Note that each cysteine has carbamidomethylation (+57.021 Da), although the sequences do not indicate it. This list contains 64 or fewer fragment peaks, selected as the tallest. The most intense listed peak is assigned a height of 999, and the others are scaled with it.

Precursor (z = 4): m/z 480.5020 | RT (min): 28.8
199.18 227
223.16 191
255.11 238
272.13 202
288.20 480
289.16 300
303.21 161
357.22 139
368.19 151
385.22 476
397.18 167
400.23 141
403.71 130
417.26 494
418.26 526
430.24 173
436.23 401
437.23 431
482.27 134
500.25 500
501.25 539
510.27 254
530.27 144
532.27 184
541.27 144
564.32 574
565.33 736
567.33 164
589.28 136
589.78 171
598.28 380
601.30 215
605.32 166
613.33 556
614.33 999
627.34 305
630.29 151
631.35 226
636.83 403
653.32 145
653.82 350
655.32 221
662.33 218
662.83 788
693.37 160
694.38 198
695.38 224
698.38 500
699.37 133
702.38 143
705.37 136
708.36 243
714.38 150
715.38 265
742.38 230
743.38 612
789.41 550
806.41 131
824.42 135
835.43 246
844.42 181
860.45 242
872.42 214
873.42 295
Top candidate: HSTALHGLQDQLASERR, 90%
Mods: none; Formula: C79H131N29O27; Precursor error: +1.0 ppm; Intensity explained: 10%; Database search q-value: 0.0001; Taxon: Leishmania mexicana; Measured neutral mass: 1917.979 Da; Stretches of unproven order: H1-A4, G7-L8, Q9-D10, Q11-E15
Assignments:
- y7^2, 430.24
- y9^3, 368.19
- y11^2, 636.83
- y12^2, 705.37
- b4, 397.18
- b5, 510.27
- b15^3, 530.27
- y5-NH3, 601.30
- y6-NH3, 714.38
- a5, 482.27
Looks chimeric with: LDRLDEEFNRK (3+, m/z 478.92): y2 303.21, b3 385.22, y3 417.26, y4 564.32, b5 613.33, y5 693.37, b6 742.38

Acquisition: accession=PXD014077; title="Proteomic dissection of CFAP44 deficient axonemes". The sample is from Leishmania mexicana MHOM/GT/2001/U1103. The sample: strain: MHOM/GT/2001/U1103 Cas9 T7; material: flagellar skeletons (axonemes) of promastigotes; genotype: parental (Cas9 T7); extract: detergent- and salt-insoluble flagellar skeleton fraction. Proteolytic enzyme: trypsin. For these measurements the instrument was Q Exactive and fragmentation was done by HCD.